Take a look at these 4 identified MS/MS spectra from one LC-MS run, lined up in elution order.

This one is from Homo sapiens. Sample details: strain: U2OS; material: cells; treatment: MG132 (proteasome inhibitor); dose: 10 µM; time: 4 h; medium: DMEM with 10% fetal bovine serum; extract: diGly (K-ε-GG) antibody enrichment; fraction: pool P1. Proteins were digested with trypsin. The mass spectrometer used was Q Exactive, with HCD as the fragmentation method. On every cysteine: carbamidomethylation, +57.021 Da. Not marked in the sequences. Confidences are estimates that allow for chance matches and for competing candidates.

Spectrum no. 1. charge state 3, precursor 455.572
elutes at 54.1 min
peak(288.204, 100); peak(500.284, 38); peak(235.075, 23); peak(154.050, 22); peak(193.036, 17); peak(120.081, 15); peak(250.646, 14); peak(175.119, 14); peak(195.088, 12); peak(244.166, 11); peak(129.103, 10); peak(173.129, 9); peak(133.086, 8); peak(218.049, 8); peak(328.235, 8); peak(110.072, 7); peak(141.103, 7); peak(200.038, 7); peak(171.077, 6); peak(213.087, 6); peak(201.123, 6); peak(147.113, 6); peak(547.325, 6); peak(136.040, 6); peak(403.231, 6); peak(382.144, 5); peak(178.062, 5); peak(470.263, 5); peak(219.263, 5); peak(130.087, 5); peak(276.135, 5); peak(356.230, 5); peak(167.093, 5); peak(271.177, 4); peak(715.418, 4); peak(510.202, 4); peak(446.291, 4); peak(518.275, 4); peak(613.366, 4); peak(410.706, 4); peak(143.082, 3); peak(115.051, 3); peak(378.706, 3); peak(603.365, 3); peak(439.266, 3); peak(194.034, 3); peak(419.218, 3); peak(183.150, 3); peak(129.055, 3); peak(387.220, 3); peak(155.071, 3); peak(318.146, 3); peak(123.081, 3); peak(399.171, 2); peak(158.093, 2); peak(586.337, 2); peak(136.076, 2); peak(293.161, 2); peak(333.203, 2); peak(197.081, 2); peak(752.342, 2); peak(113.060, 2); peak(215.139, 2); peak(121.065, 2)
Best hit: SM(+15.99)FQK(+114.04)LPDIR - 99%
From protein: DNA polymerase alpha subunit B (POLA2, Q14181)
Precursor neutral mass: 1363.694 Da
Annotation:
peak(288.204, 100) [y(2)]; peak(500.284, 38) [y(4)]; peak(235.075, 23) [b(2)]; peak(154.050, 22) [unknown]; peak(193.036, 17) [unknown]; peak(120.081, 15) [immonium F]; peak(250.646, 14) [y(4)++]; peak(175.119, 14) [y(1)]; peak(195.088, 12) [unknown]; peak(244.166, 11) [unknown]; peak(129.103, 10) [unknown]; peak(173.129, 9) [unknown]; peak(133.086, 8) [unknown]; peak(218.049, 8) [unknown]; peak(328.235, 8) [internal K(+114.04)L-CO]; peak(110.072, 7) [unknown]; peak(141.103, 7) [unknown]; peak(200.038, 7) [unknown]; peak(171.077, 6) [b(2)-CH4SO]; peak(213.087, 6) [internal PD]; peak(201.123, 6) [unknown]; peak(147.113, 6) [unknown]; peak(547.325, 6) [unknown]; peak(136.040, 6) [unknown]; peak(403.231, 6) [y(3)]; peak(382.144, 5) [b(3)]; peak(178.062, 5) [unknown]; peak(470.263, 5) [unknown]; peak(219.263, 5) [unknown]; peak(130.087, 5) [unknown]; peak(276.135, 5) [internal FQ]; peak(356.230, 5) [internal K(+114.04)L]; peak(167.093, 5) [unknown]; peak(271.177, 4) [y(2)-NH3]; peak(715.418, 4) [unknown]; peak(510.202, 4) [b(4)]; peak(446.291, 4) [unknown]; peak(518.275, 4) [internal FQK(+114.04)]; peak(613.366, 4) [y(5)]; peak(410.706, 4) [unknown]; peak(143.082, 3) [unknown]; peak(115.051, 3) [unknown]; peak(378.706, 3) [unknown]; peak(603.365, 3) [unknown]; peak(439.266, 3) [unknown]; peak(194.034, 3) [unknown]; peak(419.218, 3) [unknown]; peak(183.150, 3) [unknown]; peak(129.055, 3) [unknown]; peak(387.220, 3) [unknown]; peak(155.071, 3) [unknown]; peak(318.146, 3) [b(3)-CH4SO]; peak(123.081, 3) [unknown]; peak(399.171, 2) [unknown]; peak(158.093, 2) [y(1)-NH3]; peak(586.337, 2) [unknown]; peak(136.076, 2) [unknown]; peak(293.161, 2) [unknown]; peak(333.203, 2) [unknown]; peak(197.081, 2) [unknown]; peak(752.342, 2) [b(5)]; peak(113.060, 2) [unknown]; peak(215.139, 2) [unknown]; peak(121.065, 2) [unknown]

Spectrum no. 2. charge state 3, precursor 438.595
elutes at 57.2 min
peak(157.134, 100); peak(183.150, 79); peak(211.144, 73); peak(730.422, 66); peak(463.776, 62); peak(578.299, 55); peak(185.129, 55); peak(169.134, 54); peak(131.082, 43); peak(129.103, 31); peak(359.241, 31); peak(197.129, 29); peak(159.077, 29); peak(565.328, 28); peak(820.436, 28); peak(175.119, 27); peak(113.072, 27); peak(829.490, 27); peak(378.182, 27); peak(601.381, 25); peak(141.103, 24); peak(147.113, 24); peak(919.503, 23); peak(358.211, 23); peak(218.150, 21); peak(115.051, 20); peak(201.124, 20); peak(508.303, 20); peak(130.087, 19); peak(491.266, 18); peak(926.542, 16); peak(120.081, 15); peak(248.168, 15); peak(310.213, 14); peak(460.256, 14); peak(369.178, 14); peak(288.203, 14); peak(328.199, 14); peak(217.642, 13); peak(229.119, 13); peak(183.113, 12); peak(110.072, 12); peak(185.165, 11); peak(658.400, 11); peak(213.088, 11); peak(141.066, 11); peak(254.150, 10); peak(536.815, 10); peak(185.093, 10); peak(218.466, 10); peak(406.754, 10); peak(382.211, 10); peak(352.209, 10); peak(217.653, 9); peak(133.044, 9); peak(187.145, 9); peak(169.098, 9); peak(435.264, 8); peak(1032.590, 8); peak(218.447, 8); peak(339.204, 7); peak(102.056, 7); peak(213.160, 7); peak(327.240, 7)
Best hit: IAPLVK(+114.04)SLCAK - 99%
From protein: Acyl-CoA 6-desaturase (FADS2, O95864)
Precursor neutral mass: 1312.763 Da
Annotation:
peak(157.134, 100) [a(2)]; peak(183.150, 79) [unknown]; peak(211.144, 73) [unknown]; peak(730.422, 66) [unknown]; peak(463.776, 62) [unknown]; peak(578.299, 55) [y(5)]; peak(185.129, 55) [b(2)]; peak(169.134, 54) [unknown]; peak(131.082, 43) [unknown]; peak(129.103, 31) [y(1)-H2O]; peak(359.241, 31) [unknown]; peak(197.129, 29) [unknown]; peak(159.077, 29) [unknown]; peak(565.328, 28) [y(9)++]; peak(820.436, 28) [y(6)]; peak(175.119, 27) [unknown]; peak(113.072, 27) [unknown]; peak(829.490, 27) [unknown]; peak(378.182, 27) [y(3)]; peak(601.381, 25) [unknown]; peak(141.103, 24) [unknown]; peak(147.113, 24) [y(1)]; peak(919.503, 23) [y(7)]; peak(358.211, 23) [unknown]; peak(218.150, 21) [y(2)]; peak(115.051, 20) [unknown]; peak(201.124, 20) [y(2)-NH3]; peak(508.303, 20) [unknown]; peak(130.087, 19) [y(1)-NH3]; peak(491.266, 18) [y(4)]; peak(926.542, 16) [unknown]; peak(120.081, 15) [unknown]; peak(248.168, 15) [unknown]; peak(310.213, 14) [internal PLV]; peak(460.256, 14) [y(7)++]; peak(369.178, 14) [unknown]; peak(288.203, 14) [unknown]; peak(328.199, 14) [unknown]; peak(217.642, 13) [unknown]; peak(229.119, 13) [unknown]; peak(183.113, 12) [unknown]; peak(110.072, 12) [unknown]; peak(185.165, 11) [unknown]; peak(658.400, 11) [unknown]; peak(213.088, 11) [unknown]; peak(141.066, 11) [unknown]; peak(254.150, 10) [unknown]; peak(536.815, 10) [unknown]; peak(185.093, 10) [unknown]; peak(218.466, 10) [unknown]; peak(406.754, 10) [unknown]; peak(382.211, 10) [unknown]; peak(352.209, 10) [unknown]; peak(217.653, 9) [unknown]; peak(133.044, 9) [immonium C(cam)]; peak(187.145, 9) [unknown]; peak(169.098, 9) [unknown]; peak(435.264, 8) [unknown]; peak(1032.590, 8) [y(8)]; peak(218.447, 8) [unknown]; peak(339.204, 7) [unknown]; peak(102.056, 7) [unknown]; peak(213.160, 7) [unknown]; peak(327.240, 7) [unknown]

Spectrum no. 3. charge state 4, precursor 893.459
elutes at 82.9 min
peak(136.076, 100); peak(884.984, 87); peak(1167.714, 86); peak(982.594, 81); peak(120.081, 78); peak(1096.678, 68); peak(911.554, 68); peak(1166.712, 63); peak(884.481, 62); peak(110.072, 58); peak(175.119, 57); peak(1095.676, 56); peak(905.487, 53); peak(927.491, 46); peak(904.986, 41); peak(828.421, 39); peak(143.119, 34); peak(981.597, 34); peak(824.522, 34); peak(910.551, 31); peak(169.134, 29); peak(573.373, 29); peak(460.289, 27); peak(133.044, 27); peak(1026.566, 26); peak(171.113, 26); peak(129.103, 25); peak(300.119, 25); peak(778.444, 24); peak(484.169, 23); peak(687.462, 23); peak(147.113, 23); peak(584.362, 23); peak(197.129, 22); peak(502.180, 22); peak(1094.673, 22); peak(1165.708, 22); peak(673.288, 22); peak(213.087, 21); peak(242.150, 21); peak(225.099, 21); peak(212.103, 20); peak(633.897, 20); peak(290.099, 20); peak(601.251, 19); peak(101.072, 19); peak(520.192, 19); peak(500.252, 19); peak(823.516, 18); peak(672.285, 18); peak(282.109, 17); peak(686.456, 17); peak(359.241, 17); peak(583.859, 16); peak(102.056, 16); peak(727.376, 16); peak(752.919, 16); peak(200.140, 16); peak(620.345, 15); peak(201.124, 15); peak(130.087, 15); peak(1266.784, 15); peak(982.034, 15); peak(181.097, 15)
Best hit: VPNISVHLLHEPPALTNEM(+15.99)YCLVVTVQSHEK - 90%
From protein: Trafficking protein particle complex subunit 11 (TRAPPC11, Q7Z392)
Precursor neutral mass: 3569.807 Da
Annotation:
peak(136.076, 100) [immonium Y]; peak(884.984, 87) [unknown]; peak(1167.714, 86) [unknown]; peak(982.594, 81) [unknown]; peak(120.081, 78) [unknown]; peak(1096.678, 68) [unknown]; peak(911.554, 68) [unknown]; peak(1166.712, 63) [unknown]; peak(884.481, 62) [unknown]; peak(110.072, 58) [immonium H]; peak(175.119, 57) [unknown]; peak(1095.676, 56) [unknown]; peak(905.487, 53) [unknown]; peak(927.491, 46) [y(8)]; peak(904.986, 41) [unknown]; peak(828.421, 39) [y(7)]; peak(143.119, 34) [unknown]; peak(981.597, 34) [unknown]; peak(824.522, 34) [unknown]; peak(910.551, 31) [unknown]; peak(169.134, 29) [a(2)]; peak(573.373, 29) [unknown]; peak(460.289, 27) [unknown]; peak(133.044, 27) [immonium C(cam)]; peak(1026.566, 26) [y(9)]; peak(171.113, 26) [unknown]; peak(129.103, 25) [y(1)-H2O]; peak(300.119, 25) [unknown]; peak(778.444, 24) [unknown]; peak(484.169, 23) [unknown]; peak(687.462, 23) [unknown]; peak(147.113, 23) [y(1)]; peak(584.362, 23) [unknown]; peak(197.129, 22) [b(2)]; peak(502.180, 22) [unknown]; peak(1094.673, 22) [unknown]; peak(1165.708, 22) [unknown]; peak(673.288, 22) [unknown]; peak(213.087, 21) [unknown]; peak(242.150, 21) [unknown]; peak(225.099, 21) [unknown]; peak(212.103, 20) [unknown]; peak(633.897, 20) [unknown]; peak(290.099, 20) [unknown]; peak(601.251, 19) [unknown]; peak(101.072, 19) [immonium Q]; peak(520.192, 19) [unknown]; peak(500.252, 19) [y(4)]; peak(823.516, 18) [unknown]; peak(672.285, 18) [unknown]; peak(282.109, 17) [unknown]; peak(686.456, 17) [unknown]; peak(359.241, 17) [unknown]; peak(583.859, 16) [unknown]; peak(102.056, 16) [immonium E]; peak(727.376, 16) [y(6)]; peak(752.919, 16) [b(14)++]; peak(200.140, 16) [unknown]; peak(620.345, 15) [b(11)++]; peak(201.124, 15) [unknown]; peak(130.087, 15) [y(1)-NH3]; peak(1266.784, 15) [unknown]; peak(982.034, 15) [unknown]; peak(181.097, 15) [unknown]

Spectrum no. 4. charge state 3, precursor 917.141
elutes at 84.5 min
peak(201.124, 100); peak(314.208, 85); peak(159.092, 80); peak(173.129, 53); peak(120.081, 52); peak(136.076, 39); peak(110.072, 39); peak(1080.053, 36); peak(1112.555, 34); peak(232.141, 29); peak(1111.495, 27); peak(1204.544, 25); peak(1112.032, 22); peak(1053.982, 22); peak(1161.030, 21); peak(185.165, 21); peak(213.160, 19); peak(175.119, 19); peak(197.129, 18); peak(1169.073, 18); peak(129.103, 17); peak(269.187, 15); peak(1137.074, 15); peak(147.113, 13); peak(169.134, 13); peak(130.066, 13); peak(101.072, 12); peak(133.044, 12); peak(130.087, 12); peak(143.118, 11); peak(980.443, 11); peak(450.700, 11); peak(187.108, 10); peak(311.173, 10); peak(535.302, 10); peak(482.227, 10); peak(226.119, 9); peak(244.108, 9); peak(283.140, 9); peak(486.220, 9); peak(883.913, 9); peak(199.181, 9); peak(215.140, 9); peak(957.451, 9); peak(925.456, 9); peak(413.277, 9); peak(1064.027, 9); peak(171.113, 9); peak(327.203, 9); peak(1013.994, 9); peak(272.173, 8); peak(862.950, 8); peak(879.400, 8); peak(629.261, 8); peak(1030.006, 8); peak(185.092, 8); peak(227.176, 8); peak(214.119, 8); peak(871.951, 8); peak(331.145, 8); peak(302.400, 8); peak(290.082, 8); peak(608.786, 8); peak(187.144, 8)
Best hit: SLLVNPVLFPNREDYIHLM(+15.99)GYDK - 99%
From protein: Transmembrane protein 70, mitochondrial (TMEM70, Q9BUB7)
Precursor neutral mass: 2748.401 Da
Annotation:
peak(201.124, 100) [b(2)]; peak(314.208, 85) [b(3)]; peak(159.092, 80) [unknown]; peak(173.129, 53) [a(2)]; peak(120.081, 52) [immonium F]; peak(136.076, 39) [immonium Y]; peak(110.072, 39) [immonium H]; peak(1080.053, 36) [unknown]; peak(1112.555, 34) [unknown]; peak(232.141, 29) [unknown]; peak(1111.495, 27) [unknown]; peak(1204.544, 25) [unknown]; peak(1112.032, 22) [unknown]; peak(1053.982, 22) [unknown]; peak(1161.030, 21) [unknown]; peak(185.165, 21) [internal LV-CO]; peak(213.160, 19) [internal LV]; peak(175.119, 19) [unknown]; peak(197.129, 18) [internal PV]; peak(1169.073, 18) [y(19)++]; peak(129.103, 17) [y(1)-H2O]; peak(269.187, 15) [unknown]; peak(1137.074, 15) [y(19)-CH4SO++]; peak(147.113, 13) [y(1)]; peak(169.134, 13) [internal PV-CO]; peak(130.066, 13) [unknown]; peak(101.072, 12) [unknown]; peak(133.044, 12) [unknown]; peak(130.087, 12) [y(1)-NH3]; peak(143.118, 11) [unknown]; peak(980.443, 11) [unknown]; peak(450.700, 11) [unknown]; peak(187.108, 10) [unknown]; peak(311.173, 10) [internal VNP]; peak(535.302, 10) [unknown]; peak(482.227, 10) [y(4)]; peak(226.119, 9) [unknown]; peak(244.108, 9) [unknown]; peak(283.140, 9) [unknown]; peak(486.220, 9) [unknown]; peak(883.913, 9) [y(14)++]; peak(199.181, 9) [internal LL-CO]; peak(215.140, 9) [unknown]; peak(957.451, 9) [y(15)++]; peak(925.456, 9) [unknown]; peak(413.277, 9) [b(4)]; peak(1064.027, 9) [unknown]; peak(171.113, 9) [unknown]; peak(327.203, 9) [internal LVN]; peak(1013.994, 9) [y(16)++]; peak(272.173, 8) [unknown]; peak(862.950, 8) [unknown]; peak(879.400, 8) [y(7)]; peak(629.261, 8) [y(5)]; peak(1030.006, 8) [unknown]; peak(185.092, 8) [unknown]; peak(227.176, 8) [internal LL]; peak(214.119, 8) [internal VN]; peak(871.951, 8) [unknown]; peak(331.145, 8) [unknown]; peak(302.400, 8) [unknown]; peak(290.082, 8) [unknown]; peak(608.786, 8) [unknown]; peak(187.144, 8) [unknown]